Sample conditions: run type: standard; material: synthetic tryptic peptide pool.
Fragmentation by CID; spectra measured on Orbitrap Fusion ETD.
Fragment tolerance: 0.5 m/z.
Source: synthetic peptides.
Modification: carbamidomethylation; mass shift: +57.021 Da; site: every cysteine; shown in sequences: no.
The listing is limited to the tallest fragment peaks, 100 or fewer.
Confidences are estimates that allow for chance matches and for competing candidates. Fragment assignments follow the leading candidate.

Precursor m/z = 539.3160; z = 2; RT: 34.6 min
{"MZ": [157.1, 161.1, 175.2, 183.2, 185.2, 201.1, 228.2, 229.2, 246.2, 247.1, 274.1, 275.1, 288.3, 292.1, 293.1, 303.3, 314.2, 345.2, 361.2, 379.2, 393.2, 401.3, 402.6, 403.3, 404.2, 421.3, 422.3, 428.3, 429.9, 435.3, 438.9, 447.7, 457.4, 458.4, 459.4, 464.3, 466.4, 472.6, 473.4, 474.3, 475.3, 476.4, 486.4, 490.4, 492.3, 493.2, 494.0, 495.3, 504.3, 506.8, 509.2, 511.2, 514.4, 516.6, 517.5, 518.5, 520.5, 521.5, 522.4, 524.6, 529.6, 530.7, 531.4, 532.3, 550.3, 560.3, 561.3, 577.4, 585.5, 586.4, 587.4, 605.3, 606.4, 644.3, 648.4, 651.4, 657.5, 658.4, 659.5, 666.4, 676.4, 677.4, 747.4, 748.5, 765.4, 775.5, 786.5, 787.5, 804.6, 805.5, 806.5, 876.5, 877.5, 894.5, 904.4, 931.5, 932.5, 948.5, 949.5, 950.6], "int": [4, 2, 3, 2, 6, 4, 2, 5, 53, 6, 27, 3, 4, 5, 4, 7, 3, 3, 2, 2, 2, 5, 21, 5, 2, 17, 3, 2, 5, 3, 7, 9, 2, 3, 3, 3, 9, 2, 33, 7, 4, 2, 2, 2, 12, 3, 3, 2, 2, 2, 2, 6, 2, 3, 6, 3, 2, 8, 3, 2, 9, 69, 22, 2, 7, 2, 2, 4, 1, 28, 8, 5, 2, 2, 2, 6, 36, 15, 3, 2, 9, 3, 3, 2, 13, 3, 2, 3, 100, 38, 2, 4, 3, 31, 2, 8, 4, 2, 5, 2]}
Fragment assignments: 246.2 a2, 274.1 b2, 303.3 y2, 393.2 a3, 421.3 b3, 422.3 b3 iso1, 464.3 a4, 466.4 b8++, 473.4 y4, 492.3 b4, 493.2 b4 iso1, 530.7 prec-H2O++, 586.4 y5, 587.4 y5 iso1, 605.3 b5, 606.4 b5 iso1, 657.5 y6, 658.4 y6 iso1, 676.4 b6, 677.4 b6 iso1, 775.5 b7, 787.5 y7-NH3, 804.6 y7, 805.5 y7 iso1, 931.5 b8, 932.5 b8 iso1
Best hit: CIFALAVRK (very strong, 99%)
Modified residues: only the fixed ones; Elemental formula: C49H84N14O11S; Theoretical neutral mass: 1076.6165 Da; Precursor error: +0.9 ppm; Explained intensity: 61%; Cleavages seen: 7 of 8; Residues the ladder does not order: C1-I2